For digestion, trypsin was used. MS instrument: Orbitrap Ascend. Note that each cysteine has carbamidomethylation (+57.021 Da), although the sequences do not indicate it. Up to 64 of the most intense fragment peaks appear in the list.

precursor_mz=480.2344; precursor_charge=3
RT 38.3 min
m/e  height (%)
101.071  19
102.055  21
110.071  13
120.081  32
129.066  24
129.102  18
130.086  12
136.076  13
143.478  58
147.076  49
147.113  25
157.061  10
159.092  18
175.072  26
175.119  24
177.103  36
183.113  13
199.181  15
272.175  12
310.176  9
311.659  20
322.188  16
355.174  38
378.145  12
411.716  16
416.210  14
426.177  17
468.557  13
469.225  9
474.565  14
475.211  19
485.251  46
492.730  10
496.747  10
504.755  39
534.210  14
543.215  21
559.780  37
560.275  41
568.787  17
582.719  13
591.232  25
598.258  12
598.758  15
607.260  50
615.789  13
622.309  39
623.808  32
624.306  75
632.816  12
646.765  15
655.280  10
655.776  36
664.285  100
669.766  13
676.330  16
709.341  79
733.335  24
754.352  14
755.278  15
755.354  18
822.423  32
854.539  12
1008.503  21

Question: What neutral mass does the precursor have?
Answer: In daltons, 1437.681, from (m/z − 1.00728) × 3.

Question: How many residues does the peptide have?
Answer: The peptide is 11 residues long.

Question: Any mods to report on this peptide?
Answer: Nope.

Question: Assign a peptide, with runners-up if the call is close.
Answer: SSQQWISHYFR
Probability correct: 0.99
Could also be: none close

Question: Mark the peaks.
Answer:
101.071,immonium Q
110.071,immonium H
120.081,immonium F
136.076,immonium Y
147.076,a2
157.061,b2-H2O
159.092,immonium W
175.072,b2
175.119,y1
311.659,y4^2
322.188,y2
355.174,y5^2
411.716,y6^2
485.251,y3
504.755,y7^2
559.780,y8-H2O^2
560.275,y8-NH3^2
568.787,y8^2
622.309,y4
623.808,y9-H2O^2
624.306,y9-NH3^2
632.816,y9^2
676.330,y10^2
709.341,y5
822.423,y6
1008.503,y7

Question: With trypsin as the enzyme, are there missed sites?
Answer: The peptide contains none.

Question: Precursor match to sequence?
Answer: Against the calculated m/z of 480.2336, the error is +1.7 ppm.

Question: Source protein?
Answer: Condensin complex subunit 1 (dpy-28, Q9U2M1), residues 265 to 275.

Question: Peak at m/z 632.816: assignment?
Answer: That's y9^2 at m/z 632.816, in other words the last 9 residues (QQWISHYFR), charge 2+.